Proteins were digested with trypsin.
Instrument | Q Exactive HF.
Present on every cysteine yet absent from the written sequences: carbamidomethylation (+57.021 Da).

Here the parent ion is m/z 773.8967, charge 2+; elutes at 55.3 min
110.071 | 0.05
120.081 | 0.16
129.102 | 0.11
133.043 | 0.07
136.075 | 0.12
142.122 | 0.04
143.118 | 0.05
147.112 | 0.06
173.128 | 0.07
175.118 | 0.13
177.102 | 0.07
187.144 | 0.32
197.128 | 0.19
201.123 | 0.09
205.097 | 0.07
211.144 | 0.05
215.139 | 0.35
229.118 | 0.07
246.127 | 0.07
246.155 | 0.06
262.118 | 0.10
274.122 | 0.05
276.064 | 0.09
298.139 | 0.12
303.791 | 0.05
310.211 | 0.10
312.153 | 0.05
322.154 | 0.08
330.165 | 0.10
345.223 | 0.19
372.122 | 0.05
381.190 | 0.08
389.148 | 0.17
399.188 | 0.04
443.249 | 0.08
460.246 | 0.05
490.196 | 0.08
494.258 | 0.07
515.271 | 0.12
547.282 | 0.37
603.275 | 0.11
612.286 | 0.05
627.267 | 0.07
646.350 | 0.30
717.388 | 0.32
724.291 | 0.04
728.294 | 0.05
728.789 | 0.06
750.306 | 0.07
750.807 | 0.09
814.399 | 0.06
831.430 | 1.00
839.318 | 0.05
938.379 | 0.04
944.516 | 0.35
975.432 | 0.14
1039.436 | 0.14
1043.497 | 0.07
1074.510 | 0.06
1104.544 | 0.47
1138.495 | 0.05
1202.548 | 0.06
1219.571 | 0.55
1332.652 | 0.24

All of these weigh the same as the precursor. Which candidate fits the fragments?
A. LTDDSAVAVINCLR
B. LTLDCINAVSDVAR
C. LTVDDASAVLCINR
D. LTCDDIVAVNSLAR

Candidate B. The counts of b and y ions that match are 5 for A, 15 for B, 3 for C and 5 for D.

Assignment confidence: 99%
Identified fragments: y1 (175.118); y2 (246.155); y3 (345.223); y4 (460.246); y5 (547.282); y6 (646.350); y7 (717.388); y8 (831.430); y9 (944.516); y10 (1104.544); y11 (1219.571); y12 (1332.652); b2 (215.139); b4 (443.249); b5 (603.275); y8-NH3 (814.399); y11-NH3 (1202.548); b2-H2O (197.128); b3-H2O (310.211); a2 (187.144); int. LD-CO (201.123); int. LD (229.118); int. CI-CO (246.127); int. CI (274.122); int. DC (276.064); int. TLD-H2O (312.153); int. TLD (330.165); int. LDC (389.148); int. TLDC (490.196); imm(C(cam)) (133.043)